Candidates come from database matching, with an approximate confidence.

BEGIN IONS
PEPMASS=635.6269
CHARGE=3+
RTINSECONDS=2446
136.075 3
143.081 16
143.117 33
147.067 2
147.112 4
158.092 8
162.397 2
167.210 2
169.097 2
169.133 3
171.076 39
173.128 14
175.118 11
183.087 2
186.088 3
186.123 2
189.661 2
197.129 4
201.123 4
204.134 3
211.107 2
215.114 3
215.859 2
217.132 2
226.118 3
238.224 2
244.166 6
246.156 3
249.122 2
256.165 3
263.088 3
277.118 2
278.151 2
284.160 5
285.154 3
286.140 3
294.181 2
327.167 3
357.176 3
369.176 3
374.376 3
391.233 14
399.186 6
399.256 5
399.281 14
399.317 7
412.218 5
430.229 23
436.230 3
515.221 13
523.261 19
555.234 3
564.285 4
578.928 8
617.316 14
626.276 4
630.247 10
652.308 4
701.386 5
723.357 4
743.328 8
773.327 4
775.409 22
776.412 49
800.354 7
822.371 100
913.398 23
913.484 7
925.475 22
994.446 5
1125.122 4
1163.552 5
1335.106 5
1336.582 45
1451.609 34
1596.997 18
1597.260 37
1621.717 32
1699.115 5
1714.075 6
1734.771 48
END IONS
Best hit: GLP(ox)GIDGERGDP(ox)GESGFGR (0.70); else anything else (0.30)
Precursor neutral mass: 1903.859 Da
Peak labels:
143.081  int P(ox)G-CO
143.117  a2
158.092  y1-NH3
171.076  int P(ox)G
175.118  y1
215.114  y2-NH3
256.165  a3
284.160  b3
286.140  int GID
399.186  int P(ox)GID
436.230  y4
523.261  y5
578.928  y17 3+
652.308  y6
822.371  y8
1336.582  y13
1451.609  y14
1621.717  y16
1734.771  y17

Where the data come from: The sample is from Schistosoma mansoni. Conditions of this sample: material: esophageal fragment of adult worm; time: adult, 45 days after mouse infection. Digestion protease: trypsin. Data acquired on Q Exactive HF.